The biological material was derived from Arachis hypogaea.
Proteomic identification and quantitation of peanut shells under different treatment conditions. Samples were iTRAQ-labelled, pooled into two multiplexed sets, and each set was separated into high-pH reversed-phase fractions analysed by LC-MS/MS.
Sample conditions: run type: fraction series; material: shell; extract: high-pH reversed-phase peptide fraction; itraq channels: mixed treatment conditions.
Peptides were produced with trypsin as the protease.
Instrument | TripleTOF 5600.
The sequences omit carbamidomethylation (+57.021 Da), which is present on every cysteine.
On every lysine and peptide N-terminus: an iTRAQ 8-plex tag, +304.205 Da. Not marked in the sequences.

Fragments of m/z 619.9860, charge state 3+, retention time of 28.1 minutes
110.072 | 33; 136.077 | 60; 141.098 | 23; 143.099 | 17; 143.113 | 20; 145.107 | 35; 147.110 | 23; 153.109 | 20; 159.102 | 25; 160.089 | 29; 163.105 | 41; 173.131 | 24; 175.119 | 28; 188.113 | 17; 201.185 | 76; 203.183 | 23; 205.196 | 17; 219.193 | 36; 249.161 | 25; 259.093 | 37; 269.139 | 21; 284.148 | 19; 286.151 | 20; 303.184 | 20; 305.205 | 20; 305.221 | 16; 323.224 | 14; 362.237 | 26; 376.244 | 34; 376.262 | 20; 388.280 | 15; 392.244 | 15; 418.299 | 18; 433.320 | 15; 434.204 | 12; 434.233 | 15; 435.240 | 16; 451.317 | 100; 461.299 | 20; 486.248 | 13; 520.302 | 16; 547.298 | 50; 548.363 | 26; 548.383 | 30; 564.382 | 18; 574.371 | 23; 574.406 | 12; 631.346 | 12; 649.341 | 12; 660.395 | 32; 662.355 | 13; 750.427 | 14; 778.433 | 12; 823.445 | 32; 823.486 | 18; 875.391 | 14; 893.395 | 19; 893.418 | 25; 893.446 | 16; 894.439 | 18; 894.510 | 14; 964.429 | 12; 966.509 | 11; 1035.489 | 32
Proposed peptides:
1) AGSEEDAAYILMQR (prob. 99%)
Precursor mass error: +6.3 ppm; Bond coverage: 8 of 13; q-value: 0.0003; Source protein: Glutathione synthetase (Ahy_B06g081108, A0A444YK58); Organism: Arachis hypogaea; Neutral mass: 1856.936 Da; Residues the ladder does not order: G2-S3, E5-D6, L11-Q13
Marked peaks: 175.119 y1 +R, 547.298 y4 +LMQ, 660.395 y5 +I, 823.445 y6 +Y, 376.244 b1 +A, 520.302 b3 +GS, 649.341 b4 +E, 893.418 b6 +ED, 1035.489 b8 +AA, 286.151 y2-NH3, 631.346 b4-H2O, 875.391 b6-H2O, 136.077 immonium Y